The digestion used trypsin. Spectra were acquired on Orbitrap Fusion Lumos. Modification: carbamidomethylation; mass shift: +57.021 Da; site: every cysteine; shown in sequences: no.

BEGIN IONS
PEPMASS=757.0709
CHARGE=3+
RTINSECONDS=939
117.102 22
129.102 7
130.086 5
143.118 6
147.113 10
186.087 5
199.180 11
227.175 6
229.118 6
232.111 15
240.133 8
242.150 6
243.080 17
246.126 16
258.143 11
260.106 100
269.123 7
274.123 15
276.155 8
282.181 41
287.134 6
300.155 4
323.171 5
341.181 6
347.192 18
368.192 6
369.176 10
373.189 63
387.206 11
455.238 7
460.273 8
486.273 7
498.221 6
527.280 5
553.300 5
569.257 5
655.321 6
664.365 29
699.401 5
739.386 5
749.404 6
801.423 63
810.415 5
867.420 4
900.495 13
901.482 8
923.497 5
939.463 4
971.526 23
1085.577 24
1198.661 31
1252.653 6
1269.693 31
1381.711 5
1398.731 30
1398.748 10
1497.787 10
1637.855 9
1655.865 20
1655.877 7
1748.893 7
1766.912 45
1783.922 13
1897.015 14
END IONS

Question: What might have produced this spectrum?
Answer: VCLIQGTVEALNAVHGFIAEK, probability 99%

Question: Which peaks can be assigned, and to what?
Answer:
147.113	y1
276.155	y2
347.192	y3
460.273	y4
664.365	y6
801.423	y7
900.495	y8
971.526	y9
1085.577	y10
1198.661	y11
1269.693	y12
1398.731	y13
1497.787	y14
749.404	y14(2+)
1655.877	y16
1783.922	y17
1897.015	y18
260.106	b2
373.189	b3
486.273	b4
129.102	y1-18
130.086	y1-17
258.143	y2-18
1252.653	y12-17
1381.711	y13-17
1637.855	y16-18
1766.912	y17-17
232.111	a2
186.087	int(QG)
199.180	int(LI-28)
227.175	int(LI)
229.118	int(VE)
242.150	int(IQ)
246.126	int(CL-28)
269.123	int(QGT-18)
274.123	int(CL)
287.134	int(QGT)
300.155	int(VEA)
387.206	int(CLI)
455.238	int(HGFI)

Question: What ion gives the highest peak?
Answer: The m/z 260.106 peak is b2, meaning the first 2 residues (VC), charge 1+.

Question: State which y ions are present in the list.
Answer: y1, y2, y3, y4, y6, y7, y8, y9, y10, y11, y12, y13, y14, y16, y17 and y18.

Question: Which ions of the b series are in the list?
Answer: b2, b3 and b4.